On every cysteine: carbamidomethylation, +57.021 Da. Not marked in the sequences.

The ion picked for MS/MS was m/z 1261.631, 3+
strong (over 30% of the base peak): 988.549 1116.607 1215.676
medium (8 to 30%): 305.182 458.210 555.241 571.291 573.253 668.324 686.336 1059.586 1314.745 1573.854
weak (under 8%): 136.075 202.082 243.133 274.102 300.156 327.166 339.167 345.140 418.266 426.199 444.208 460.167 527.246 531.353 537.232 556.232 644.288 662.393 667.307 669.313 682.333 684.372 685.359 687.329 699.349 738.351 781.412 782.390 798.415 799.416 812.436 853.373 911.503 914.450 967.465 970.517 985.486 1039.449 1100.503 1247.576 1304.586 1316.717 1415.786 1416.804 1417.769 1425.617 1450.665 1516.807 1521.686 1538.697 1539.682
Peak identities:
| m/z | ion |
|---|---|
| 305.182 | y3+ |
| 418.266 | y4+ |
| 531.353 | y5+ |
| 662.393 | y6+ |
| 988.549 | y9+ |
| 1059.586 | y10+ |
| 1116.607 | y11+ |
| 1215.676 | y12+ |
| 1314.745 | y13+ |
| 1415.786 | y14+ |
| 1573.854 | y16+ |
| 243.133 | b2+ |
| 444.208 | b4+ |
| 573.253 | b5+ |
| 686.336 | b6+ |
| 799.416 | b7+ |
| 914.450 | b8+ |
| 985.486 | b9+ |
| 1100.503 | b10+ |
| 1247.576 | b11+ |
| 1304.586 | b12+ |
| 1538.697 | b14+ |
| 339.167 | b3-H2O+ |
| 426.199 | b4-H2O+ |
| 555.241 | b5-H2O+ |
| 668.324 | b6-H2O+ |
| 669.313 | b6-NH3+ |
| 781.412 | b7-H2O+ |
| 782.390 | b7-NH3+ |
| 967.465 | b9-H2O+ |
| 1521.686 | b14-NH3+ |
| 202.082 | internal NS |
| 274.102 | internal DAS |
| 300.156 | internal LDA |
| 327.166 | internal PTQ |
| 345.140 | internal DASA |
| 458.210 | internal PTQM |
| 571.291 | internal PTQML |
| 684.372 | internal PTQMLI |
| 136.075 | imm Y |
Peptide call: ELNSELLDADFGYAIDASADVGTTVVGAPTQMLISAK (prob. 99%)
PTMs: none | Formula: C165H264N40O59S | Calculated monoisotopic mass: 3781.8608 Da | Intensity explained: 84% | Bonds covered: 22 of 36 | Neutral mass: 3781.871 Da

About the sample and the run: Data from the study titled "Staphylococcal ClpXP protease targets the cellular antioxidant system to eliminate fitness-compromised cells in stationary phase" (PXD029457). Species of origin: Staphylococcus aureus. Digestion enzyme: trypsin. Which instrument? Orbitrap Fusion Lumos.